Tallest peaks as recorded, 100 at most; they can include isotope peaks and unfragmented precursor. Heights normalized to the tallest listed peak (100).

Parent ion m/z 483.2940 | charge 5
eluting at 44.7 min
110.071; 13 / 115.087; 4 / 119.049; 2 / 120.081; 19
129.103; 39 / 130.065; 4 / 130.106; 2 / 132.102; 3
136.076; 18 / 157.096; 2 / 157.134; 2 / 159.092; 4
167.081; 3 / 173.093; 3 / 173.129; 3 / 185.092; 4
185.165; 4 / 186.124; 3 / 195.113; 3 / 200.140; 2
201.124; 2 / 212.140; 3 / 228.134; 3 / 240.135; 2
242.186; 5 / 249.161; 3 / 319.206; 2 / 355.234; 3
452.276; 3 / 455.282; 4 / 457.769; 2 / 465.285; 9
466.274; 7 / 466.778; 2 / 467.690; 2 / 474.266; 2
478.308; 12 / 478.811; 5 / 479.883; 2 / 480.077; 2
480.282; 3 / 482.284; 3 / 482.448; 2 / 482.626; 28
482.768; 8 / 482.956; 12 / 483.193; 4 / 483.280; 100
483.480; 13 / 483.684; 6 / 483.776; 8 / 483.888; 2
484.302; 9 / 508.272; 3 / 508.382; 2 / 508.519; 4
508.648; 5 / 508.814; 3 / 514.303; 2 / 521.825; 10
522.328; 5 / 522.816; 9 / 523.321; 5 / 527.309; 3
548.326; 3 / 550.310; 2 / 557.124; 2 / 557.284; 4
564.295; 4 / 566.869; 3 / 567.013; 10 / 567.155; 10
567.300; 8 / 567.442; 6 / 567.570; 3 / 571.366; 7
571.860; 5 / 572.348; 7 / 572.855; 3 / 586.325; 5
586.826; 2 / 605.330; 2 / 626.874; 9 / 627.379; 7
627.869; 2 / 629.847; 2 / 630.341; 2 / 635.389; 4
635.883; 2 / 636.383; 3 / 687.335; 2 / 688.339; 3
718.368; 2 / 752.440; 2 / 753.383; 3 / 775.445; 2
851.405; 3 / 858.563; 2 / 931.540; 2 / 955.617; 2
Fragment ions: 858.563 = y7+, 955.617 = y8+ +P, 478.308 = y8++, 319.206 = y8+++, 521.825 = y9++ +S, 571.366 = y10++ +V, 635.389 = y11++ +Q, 775.445 = b7+, 931.540 = b9+ +GV, 466.274 = b9++, 522.816 = b10++ +L, 572.348 = b11++ +V, 636.383 = b12++ +Q, 129.103 = y1-H2O+, 626.874 = y11-NH3++, 457.769 = b9-NH3++, 514.303 = b10-NH3++, 627.869 = b12-NH3++, 479.883 = prec-NH3^5, 136.076 = imm(Y), 130.106 = y1-H2O+ 13C, 466.778 = b9++ 13C, 478.811 = y8++ 13C, 522.328 = y9++ 13C, 523.321 = b10++ 13C, 572.855 = b11++ 13C, 627.379 = y11-NH3++ 13C
Best candidate: KYGKLGQGVLVQVSPSLVKRQK (confidence 90%)
Elemental formula: C109H190N32O29
Monoisotopic mass: 2411.4376 Da
Bonds covered: 8 of 21
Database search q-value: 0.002
From protein: Exosome complex component RRP4 (EXOSC2, Q13868)
Location: 162-183
Residues the ladder does not order: K1-Q7, G8-V9, S16-K22

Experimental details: Organisms in this study: Escherichia coli and Homo sapiens. Sample conditions: strain: A549; material: cells. Proteolytic digestion was not part of the sample preparation. Instrument and fragmentation method: Orbitrap Exploris 480, HCD.